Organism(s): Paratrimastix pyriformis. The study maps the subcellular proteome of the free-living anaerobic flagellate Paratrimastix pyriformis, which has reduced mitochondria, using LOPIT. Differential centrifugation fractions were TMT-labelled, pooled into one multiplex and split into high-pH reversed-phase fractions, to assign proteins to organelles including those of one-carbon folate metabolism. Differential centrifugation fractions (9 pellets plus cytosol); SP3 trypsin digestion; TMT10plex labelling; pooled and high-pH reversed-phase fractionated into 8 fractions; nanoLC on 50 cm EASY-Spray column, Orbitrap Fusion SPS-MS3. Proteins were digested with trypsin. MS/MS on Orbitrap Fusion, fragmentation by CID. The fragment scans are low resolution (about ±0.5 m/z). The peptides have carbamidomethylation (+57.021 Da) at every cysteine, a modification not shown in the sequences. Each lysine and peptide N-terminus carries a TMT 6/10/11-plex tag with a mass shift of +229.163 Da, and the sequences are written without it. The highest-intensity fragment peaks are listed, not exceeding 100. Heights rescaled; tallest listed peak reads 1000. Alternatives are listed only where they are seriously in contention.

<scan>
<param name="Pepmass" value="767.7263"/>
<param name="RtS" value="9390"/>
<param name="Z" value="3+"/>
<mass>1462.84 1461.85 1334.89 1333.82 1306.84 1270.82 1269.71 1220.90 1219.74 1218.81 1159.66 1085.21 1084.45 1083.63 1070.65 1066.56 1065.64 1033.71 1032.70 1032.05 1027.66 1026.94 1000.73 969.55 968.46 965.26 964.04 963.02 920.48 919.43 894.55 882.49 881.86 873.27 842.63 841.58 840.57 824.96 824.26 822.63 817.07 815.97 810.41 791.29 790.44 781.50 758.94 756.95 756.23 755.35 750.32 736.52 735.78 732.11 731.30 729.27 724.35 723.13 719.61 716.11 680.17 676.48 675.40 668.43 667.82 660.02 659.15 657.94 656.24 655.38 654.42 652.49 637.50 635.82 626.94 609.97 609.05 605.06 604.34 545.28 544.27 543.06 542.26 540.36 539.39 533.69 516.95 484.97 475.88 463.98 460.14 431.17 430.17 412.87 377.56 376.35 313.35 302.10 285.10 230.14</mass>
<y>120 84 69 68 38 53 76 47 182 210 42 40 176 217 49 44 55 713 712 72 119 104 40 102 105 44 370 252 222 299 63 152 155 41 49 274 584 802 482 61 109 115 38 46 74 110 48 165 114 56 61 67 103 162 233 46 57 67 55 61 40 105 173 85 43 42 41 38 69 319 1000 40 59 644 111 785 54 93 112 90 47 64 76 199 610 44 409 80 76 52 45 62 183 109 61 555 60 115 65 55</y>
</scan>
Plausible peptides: {"GGFLADEIWDQWDYK": "confident"}
PTMs: only the fixed ones; Calculated mass: 2300.1519 Da; Precursor error: +2.2 ppm; Explained intensity: 54%; Bonds covered: 11 of 14; Organism: Paratrimastix pyriformis; Cleavage: one end was not made by the enzyme; Order taken from the database: G1-L4
Fragment annotation:
| m/z | ion |
|---|---|
| 376.35 | y(1) +K |
| 539.39 | y(2) +Y |
| 654.42 | y(3) +D |
| 840.57 | y(4) +W |
| 968.46 | y(5) +Q |
| 484.97 | y(5)(2+) |
| 1083.63 | y(6) +D |
| 1269.71 | y(7) +W |
| 604.34 | b(4) |
| 675.40 | b(5) +A |
| 790.44 | b(6) +D |
| 919.43 | b(7) +E |
| 1032.70 | b(8) +I |
| 516.95 | b(8)(2+) |
| 1218.81 | b(9) +W |
| 609.97 | b(9)(2+) |
| 1333.82 | b(10) +D |
| 1461.85 | b(11) +Q |
| 731.30 | b(11)(2+) |
| 824.26 | b(12)(2+) +W |
| 881.86 | b(13)(2+) +D |
| 637.50 | y(3)-NH3 |
| 1065.64 | y(6)-H2O |
| 540.36 | y(2) iso1 |
| 655.38 | y(3) iso1 |
| 791.29 | b(6) iso1 |
| 841.58 | y(4) iso1 |
| 920.48 | b(7) iso1 |
| 1084.45 | y(6) iso1 |
| 1219.74 | b(9) iso1 |
| 1270.82 | y(7) iso1 |
| 1334.89 | b(10) iso1 |